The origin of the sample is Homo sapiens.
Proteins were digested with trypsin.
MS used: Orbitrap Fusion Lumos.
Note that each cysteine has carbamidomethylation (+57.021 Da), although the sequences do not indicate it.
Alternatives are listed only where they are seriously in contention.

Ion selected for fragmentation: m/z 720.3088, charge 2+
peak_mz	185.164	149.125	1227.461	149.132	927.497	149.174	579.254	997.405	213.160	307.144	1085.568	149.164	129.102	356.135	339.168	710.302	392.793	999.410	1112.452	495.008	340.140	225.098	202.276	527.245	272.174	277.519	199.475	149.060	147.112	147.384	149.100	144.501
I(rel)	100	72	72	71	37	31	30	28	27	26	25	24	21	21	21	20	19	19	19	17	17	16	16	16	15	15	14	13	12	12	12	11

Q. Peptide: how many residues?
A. 13 residues long.

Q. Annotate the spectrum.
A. 147.11 is y1, 307.14 is y2, 579.25 is y5, 710.30 is y6, 997.41 is y9, 1112.45 is y10, 1227.46 is y11, 213.16 is b2, 129.10 is y1-H2O, 185.16 is a2

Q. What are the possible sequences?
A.
  LVDDTDAMSNACK | 99%

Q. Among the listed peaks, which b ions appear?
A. b2.

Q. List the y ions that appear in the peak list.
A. y1, y2, y5, y6, y9, y10 and y11.

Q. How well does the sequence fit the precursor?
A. Expected m/z 720.3107; deviation -2.6 ppm.